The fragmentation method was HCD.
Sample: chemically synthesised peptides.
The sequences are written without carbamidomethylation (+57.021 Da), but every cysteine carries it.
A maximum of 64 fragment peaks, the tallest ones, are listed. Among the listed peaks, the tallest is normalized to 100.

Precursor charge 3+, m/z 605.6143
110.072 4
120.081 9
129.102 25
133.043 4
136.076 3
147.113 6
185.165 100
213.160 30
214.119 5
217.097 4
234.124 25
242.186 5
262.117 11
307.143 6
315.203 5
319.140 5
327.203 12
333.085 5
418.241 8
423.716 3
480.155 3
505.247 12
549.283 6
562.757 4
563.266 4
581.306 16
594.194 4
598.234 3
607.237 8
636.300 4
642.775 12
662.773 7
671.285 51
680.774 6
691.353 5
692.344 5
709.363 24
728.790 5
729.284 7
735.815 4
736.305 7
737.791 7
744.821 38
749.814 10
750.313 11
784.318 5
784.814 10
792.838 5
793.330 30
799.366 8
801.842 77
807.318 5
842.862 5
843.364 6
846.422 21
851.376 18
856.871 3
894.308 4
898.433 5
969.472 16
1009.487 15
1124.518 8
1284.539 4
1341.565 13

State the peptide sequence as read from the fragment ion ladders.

Converting the precursor at m/z 605.6143 (3+) to neutral mass gives 1813.821 Da.

Starting from water plus a proton (19.018), the y series reads from the C-terminus:
y1 147.113: +128.095 = K
y3 418.241: +271.128 = a gap consistent with D + R
y4 581.306: +163.065 = Y
y5 709.363: +128.057 = Q
y6 846.422: +137.059 = H
y7 1009.487: +163.065 = Y
y8 1124.518: +115.031 = D
y9 1284.539: +160.021 = C(+57.02)
y10 1341.565: +57.026 = G
From the end of the y ladder to the whole peptide (MH+): 473.26 = residues not identified by this step

b series, reading in from the N-terminus, initial value a proton (1.007):
b2 213.160: +212.153 = a gap consistent with L/I + V
b3 327.203: +114.043 = N

From b 327.203, y 1341.565 and the neutral mass: 147.07 = F

So far the sequence reads [212.153]NFGCDYHQY[271.128]K, with masses in place of the unread parts.

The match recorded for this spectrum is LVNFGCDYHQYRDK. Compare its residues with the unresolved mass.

Gap 212.153 -> LV (212.152)
Gap 271.128 -> RD (271.128)
Total: 1813.821 Da calculated, 1813.821 Da from the precursor.

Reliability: 0.99
Identified fragments:
  147.11 y1 +K
  418.24 y3 +RD
  581.31 y4 +Y
  709.36 y5 +Q
  846.42 y6 +H
  423.72 y6++
  1009.49 y7 +Y
  505.25 y7++
  1124.52 y8 +D
  562.76 y8++
  1284.54 y9 +C
  642.78 y9++
  1341.57 y10 +G
  671.29 y10++
  744.82 y11++ +F
  801.84 y12++ +N
  851.38 y13++ +V
  213.16 b2 +LV
  327.20 b3 +N
  129.10 y1-H2O
  691.35 y5-H2O
  692.34 y5-NH3
  662.77 y10-NH3++
  735.82 y11-H2O++
  736.31 y11-NH3++
  792.84 y12-H2O++
  793.33 y12-NH3++
  842.86 y13-NH3++
  185.17 a2
  214.12 int(VN)
  234.12 int(NF-CO)
  262.12 int(NF)
  319.14 int(NFG)
  333.09 int(GCD)
  480.16 int(FGCD)
  110.07 imm. H
  120.08 imm. F
  133.04 imm. C(cam)
  136.08 imm. Y
  843.36 y13-NH3++ M+1